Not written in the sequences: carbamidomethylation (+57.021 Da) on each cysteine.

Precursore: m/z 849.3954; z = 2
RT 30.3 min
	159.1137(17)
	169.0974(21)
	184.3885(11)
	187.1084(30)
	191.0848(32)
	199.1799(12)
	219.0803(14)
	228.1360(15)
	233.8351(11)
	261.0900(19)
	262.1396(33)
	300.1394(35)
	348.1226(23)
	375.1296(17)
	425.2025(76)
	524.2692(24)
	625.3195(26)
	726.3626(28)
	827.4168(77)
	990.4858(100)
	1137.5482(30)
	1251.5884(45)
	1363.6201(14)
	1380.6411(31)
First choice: VSMENFYTTTVYDK
Confidence: high, 99%
Could also be: n/a
Error: +6.4 ppm
Matched intensity: 91%
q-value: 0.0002
Observed mass: 1696.776 Da
Cleavage: one end was not made by the enzyme
Explained peaks: 159.1137 -> a2; 169.0974 -> b2-H2O; 187.1084 -> b2; 191.0848 -> internal-SM-CO; 219.0803 -> internal-SM; 261.0900 -> internal-ME; 262.1396 -> y2; 300.1394 -> b3-H2O; 348.1226 -> internal-SME; 425.2025 -> y3; 524.2692 -> y4; 625.3195 -> y5; 726.3626 -> y6; 827.4168 -> y7; 990.4858 -> y8; 1137.5482 -> y9; 1251.5884 -> y10; 1363.6201 -> y11-NH3; 1380.6411 -> y11

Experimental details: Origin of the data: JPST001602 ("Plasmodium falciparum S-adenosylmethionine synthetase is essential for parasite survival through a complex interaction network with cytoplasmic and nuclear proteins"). Recorded for this sample: organism: Plasmodium falciparum; strain: NF54; extract: streptavidin pull-down of biotinylated proteins; method: nanoLC-MS/MS Orbitrap Exploris 480 DDA positive mode. Proteolysis: trypsin. Fragmentation used: HCD.